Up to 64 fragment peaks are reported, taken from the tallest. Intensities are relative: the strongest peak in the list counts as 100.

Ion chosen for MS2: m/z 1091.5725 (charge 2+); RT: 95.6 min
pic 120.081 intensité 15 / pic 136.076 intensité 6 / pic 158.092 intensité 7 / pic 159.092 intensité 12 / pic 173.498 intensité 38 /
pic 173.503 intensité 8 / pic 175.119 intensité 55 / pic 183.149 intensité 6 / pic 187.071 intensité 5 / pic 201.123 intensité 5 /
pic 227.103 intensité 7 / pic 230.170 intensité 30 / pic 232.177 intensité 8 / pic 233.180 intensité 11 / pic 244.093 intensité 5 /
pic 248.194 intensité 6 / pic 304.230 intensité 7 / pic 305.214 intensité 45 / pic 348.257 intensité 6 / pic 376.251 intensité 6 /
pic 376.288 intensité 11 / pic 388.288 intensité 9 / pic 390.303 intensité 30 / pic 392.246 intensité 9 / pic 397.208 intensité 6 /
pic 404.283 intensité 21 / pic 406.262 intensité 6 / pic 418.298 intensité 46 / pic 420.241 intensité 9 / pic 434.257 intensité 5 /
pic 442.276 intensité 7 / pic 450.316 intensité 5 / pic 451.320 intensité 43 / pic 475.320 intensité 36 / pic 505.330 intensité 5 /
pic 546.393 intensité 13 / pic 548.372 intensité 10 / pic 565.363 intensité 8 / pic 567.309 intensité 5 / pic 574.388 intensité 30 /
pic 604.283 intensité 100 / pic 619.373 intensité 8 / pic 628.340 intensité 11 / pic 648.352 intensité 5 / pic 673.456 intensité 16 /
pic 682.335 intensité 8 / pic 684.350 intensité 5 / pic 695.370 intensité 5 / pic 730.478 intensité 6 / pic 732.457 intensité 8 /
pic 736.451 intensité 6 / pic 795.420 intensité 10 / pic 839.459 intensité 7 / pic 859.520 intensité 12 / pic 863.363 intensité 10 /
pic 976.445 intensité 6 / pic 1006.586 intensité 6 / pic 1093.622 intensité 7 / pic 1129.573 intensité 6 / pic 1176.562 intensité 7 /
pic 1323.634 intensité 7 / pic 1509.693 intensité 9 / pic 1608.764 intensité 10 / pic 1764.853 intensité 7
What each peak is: 175.12: y1 +R | 604.28: y5 | 863.36: y8 +GSD | 976.45: y9 +I | 1176.56: y11 +SL | 1323.63: y12 +F | 1509.69: y14 +GE | 1608.76: y15 +V | 1764.85: y17 +GV | 418.30: b1 +[TMTpro]-L | 475.32: b2 +G | 574.39: b3 +V | 673.46: b4 +V | 730.48: b5 +G | 859.52: b6 +E | 1006.59: b7 +F | 1093.62: b8 +S | 158.09: y1-NH3 | 390.30: a1 | 546.39: a3 | 187.07: int. GE | 201.12: int. SL | 120.08: Imm-F | 159.09: Imm-W | 305.21: tag ion
Best candidate: [TMTpro]-LGVVGEFSLIGSDGWADR - 99%
PTMs: a TMTpro tag on the N-terminus | Formula: C92[13C]7H153N23[15N]2O30 | Calculated monoisotopic mass: 2181.1391 Da | Neutral mass: 2181.130 Da | Order not shown by the fragments: G11-D13, G14-D17

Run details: Derived from Rattus norvegicus. Sample details: material: whole brain. Peptides were generated by digestion with trypsin. Instrument: Orbitrap Fusion, HCD.